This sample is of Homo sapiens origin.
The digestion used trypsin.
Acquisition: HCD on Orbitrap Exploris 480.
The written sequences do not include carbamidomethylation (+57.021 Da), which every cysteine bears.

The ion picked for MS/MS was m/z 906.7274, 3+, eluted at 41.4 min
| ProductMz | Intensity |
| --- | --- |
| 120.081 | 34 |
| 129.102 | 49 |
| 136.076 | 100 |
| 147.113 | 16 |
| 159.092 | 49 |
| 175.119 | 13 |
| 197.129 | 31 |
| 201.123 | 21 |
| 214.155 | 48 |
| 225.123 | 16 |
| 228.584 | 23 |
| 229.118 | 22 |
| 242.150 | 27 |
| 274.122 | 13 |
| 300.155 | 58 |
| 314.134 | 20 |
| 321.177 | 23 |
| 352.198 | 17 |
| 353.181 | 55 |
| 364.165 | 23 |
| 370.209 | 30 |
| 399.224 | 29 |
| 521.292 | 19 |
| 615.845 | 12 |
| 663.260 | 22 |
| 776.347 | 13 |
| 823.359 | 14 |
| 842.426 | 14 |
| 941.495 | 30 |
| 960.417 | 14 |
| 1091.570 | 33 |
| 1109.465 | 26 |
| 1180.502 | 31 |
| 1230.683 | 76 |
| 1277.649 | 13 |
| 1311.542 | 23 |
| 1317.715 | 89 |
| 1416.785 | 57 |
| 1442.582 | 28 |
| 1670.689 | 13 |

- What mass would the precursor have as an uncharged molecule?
  2717.160 Da; that is (m/z − 1.00728) times 3.

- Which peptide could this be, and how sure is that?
  QIQMPTDYADIMMGYHCWLCGK - 0.99

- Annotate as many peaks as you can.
  147.113  y1
364.165  y3
823.359  y6
960.417  y7
1180.502  y9
1311.542  y10
1442.582  y11
1670.689  y13
1109.465  y18++
242.150  b2
370.209  b3
129.102  y1-H2O
225.123  b2-NH3
352.198  b3-H2O
353.181  b3-NH3
214.155  a2
201.123  DI-CO internal
229.118  DI internal
274.122  LC internal
300.155  ADI internal
314.134  PTD internal
663.260  PTDYAD internal
136.076  imm Y
159.092  imm W

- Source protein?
  Zinc finger CCCH domain-containing protein 7B (ZC3H7B, Q9UGR2), residues 828 to 849.

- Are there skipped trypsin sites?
  Zero.